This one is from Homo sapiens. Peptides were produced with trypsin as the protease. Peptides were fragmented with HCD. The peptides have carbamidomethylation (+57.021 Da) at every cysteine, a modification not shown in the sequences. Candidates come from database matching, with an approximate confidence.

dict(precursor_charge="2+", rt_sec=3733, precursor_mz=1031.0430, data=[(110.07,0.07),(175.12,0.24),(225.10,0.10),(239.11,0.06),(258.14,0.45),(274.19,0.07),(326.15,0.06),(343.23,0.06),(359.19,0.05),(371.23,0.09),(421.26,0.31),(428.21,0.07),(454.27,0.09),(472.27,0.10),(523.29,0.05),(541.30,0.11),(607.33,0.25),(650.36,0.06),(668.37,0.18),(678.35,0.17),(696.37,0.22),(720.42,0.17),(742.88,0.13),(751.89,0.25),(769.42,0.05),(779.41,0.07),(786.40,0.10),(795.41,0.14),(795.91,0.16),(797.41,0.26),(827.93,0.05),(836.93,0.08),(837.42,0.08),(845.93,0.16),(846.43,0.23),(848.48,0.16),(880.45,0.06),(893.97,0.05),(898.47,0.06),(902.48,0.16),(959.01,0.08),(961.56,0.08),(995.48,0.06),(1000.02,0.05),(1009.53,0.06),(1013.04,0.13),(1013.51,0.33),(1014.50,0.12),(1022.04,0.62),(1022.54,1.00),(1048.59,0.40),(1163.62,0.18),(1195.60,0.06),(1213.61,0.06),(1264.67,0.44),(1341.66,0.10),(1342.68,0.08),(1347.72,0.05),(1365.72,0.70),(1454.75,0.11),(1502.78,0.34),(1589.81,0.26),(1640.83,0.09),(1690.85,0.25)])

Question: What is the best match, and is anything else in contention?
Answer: SGLLTSHTTDSLQLWFVR (prob. 99%)

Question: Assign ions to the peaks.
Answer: 110.07 imm(H) | 175.12 y1 | 225.10 int. SH | 239.11 int. HT | 258.14 b3 | 274.19 y2 | 326.15 int. TSH | 343.23 a4 | 371.23 b4 | 421.26 y3 | 454.27 b5-H2O | 472.27 b5 | 541.30 b6-H2O | 607.33 y4 | 668.37 a7 | 678.35 b7-H2O | 696.37 b7 | 720.42 y5 | 742.88 y12-H2O++ | 751.89 y12++ | 769.42 a8 | 779.41 b8-H2O | 786.40 y13-H2O++ | 795.41 y13++ | 795.91 y13++ isotope | 797.41 b8 | 836.93 y14-H2O++ | 837.42 y14-NH3++ | 845.93 y14++ | 846.43 y14++ isotope | 848.48 y6 | 880.45 b9-H2O | 893.97 y15-NH3++ | 898.47 b9 | 902.48 y15++ | 959.01 y16++ | 961.56 y7 | 995.48 b10-H2O | 1022.04 precursor-H2O++ | 1022.54 precursor-NH3++ | 1048.59 y8 | 1163.62 y9 | 1195.60 b12-H2O | 1213.61 b12 | 1264.67 y10 | 1341.66 b13 | 1347.72 y11-H2O | 1365.72 y11 | 1454.75 b14 | 1502.78 y12 | 1589.81 y13 | 1640.83 b15 | 1690.85 y14

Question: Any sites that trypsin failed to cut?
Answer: No site was missed.